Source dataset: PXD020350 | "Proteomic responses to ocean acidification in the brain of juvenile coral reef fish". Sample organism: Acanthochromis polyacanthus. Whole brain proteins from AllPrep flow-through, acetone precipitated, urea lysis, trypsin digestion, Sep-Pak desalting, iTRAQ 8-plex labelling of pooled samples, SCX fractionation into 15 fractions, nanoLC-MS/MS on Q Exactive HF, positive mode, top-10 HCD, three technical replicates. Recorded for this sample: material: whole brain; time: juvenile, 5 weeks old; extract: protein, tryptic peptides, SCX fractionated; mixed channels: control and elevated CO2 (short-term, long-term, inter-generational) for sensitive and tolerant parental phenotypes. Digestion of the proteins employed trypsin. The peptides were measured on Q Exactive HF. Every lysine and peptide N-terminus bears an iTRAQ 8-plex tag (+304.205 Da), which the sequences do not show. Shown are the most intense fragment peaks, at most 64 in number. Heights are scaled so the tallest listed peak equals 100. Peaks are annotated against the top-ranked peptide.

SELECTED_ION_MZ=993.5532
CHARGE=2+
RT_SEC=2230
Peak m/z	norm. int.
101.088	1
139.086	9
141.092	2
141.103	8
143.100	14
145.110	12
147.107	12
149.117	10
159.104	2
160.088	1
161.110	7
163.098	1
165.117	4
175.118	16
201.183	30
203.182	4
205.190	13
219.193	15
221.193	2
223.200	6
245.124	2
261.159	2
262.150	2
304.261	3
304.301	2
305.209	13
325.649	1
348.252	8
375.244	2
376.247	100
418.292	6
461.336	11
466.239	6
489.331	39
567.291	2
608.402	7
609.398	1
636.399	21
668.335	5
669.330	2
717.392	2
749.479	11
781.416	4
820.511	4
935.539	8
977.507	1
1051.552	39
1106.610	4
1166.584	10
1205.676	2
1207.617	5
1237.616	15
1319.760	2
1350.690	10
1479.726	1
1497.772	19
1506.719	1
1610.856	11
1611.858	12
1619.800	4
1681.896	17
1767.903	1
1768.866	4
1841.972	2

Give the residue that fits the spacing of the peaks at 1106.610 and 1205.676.
The gap equals 99.066 and corresponds to valine (V), which has a residue mass of 99.068.

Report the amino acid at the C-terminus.
Arginine [R].

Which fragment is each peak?
y1 +R = 175.118, y2 +S = 262.150, y4 +GF = 466.239, y5 +T = 567.291, y6 +T = 668.335, y7 +L = 781.416, y10 +GNV = 1051.552, y11 +D = 1166.584, y12 +A = 1237.616, y13 +L = 1350.690, y14 +F = 1497.772, y15 +I = 1610.856, b1 +A = 376.247, b2 +I = 489.331, b3 +F = 636.399, b4 +L = 749.479, b5 +A = 820.511, b6 +D = 935.539, b8 +GN = 1106.610, b9 +V = 1205.676, y2-NH3 = 245.124, y9-NH3 = 977.507, a1 = 348.252, a2 = 461.336, a3 = 608.402, internal IF = 261.159, tag ion = 305.209, y15 M+1 = 1611.858

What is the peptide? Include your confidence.
AIFLADGNVLTTGFSR, 99%

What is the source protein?
Coronin (A0A3Q1EP06), residues 278 to 293; it is shared, with other genes numbering 1.

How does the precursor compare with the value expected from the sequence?
Calculation gives m/z 993.5517, hence an error of +1.5 ppm.

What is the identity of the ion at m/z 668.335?
The signal at m/z 668.335 is annotated y6: the last 6 residues (TTGFSR), charge 1+.

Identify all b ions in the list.
b1, b2, b3, b4, b5, b6, b8 and b9.